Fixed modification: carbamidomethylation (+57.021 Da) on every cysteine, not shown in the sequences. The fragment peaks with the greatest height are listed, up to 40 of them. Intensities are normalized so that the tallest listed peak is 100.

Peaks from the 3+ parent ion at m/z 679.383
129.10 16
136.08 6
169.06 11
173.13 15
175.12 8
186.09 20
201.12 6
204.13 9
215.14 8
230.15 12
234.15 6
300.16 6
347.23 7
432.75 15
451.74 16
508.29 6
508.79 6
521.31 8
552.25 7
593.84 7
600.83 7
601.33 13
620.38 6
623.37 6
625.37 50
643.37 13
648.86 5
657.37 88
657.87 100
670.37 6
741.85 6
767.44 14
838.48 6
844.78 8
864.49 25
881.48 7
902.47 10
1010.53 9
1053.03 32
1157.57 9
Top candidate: EIGGVPHQIIQPPAEVPVR [0.60]
Measured neutral mass: 2035.127 Da
Peaks accounted for: y1 175.12, a2 215.14, b3 300.16, y8(2+) 432.75, y7 767.44, y8 864.49

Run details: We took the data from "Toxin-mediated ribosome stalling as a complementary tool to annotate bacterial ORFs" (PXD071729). Organism(s): Mycobacterium tuberculosis H37Rv. The proteins underwent trypsin digestion. The spectra were recorded on Orbitrap Eclipse.